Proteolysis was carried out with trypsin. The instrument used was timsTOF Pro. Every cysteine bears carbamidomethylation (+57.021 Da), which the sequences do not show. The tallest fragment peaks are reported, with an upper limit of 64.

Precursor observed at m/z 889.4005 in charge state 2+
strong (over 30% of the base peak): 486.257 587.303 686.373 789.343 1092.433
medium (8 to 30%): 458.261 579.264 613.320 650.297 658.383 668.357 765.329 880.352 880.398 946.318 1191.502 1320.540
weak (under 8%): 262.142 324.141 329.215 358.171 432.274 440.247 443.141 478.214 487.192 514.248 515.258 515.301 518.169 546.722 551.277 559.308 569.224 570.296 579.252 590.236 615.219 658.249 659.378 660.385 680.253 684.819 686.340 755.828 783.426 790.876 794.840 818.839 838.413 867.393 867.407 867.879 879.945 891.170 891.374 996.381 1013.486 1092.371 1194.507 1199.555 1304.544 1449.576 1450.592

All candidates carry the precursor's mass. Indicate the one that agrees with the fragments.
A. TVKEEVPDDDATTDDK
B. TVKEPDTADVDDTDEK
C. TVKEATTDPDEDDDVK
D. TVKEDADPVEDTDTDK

Choice A (TVKEEVPDDDATTDDK). Looking at matched b and y ions, we get 19 for A, 5 for B, 5 for C and 9 for D.

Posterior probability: 0.99
Peak assignments: 262.142 = y2 | 478.214 = y4 | 579.264 = y5 | 650.297 = y6 | 765.329 = y7 | 880.352 = y8 | 1092.433 = y10 | 546.722 = y10^2+ | 1191.502 = y11 | 1320.540 = y12 | 1449.576 = y13 | 789.343 = y14^2+ | 329.215 = b3 | 458.261 = b4 | 587.303 = b5 | 686.373 = b6 | 783.426 = b7 | 1013.486 = b9 | 1199.555 = b11 | 440.247 = b4-H2O | 668.357 = b6-H2O | 559.308 = a5 | 880.398 = parent-H2O^2+ | 443.141 = int. PDDD | 486.257 = int. VKEE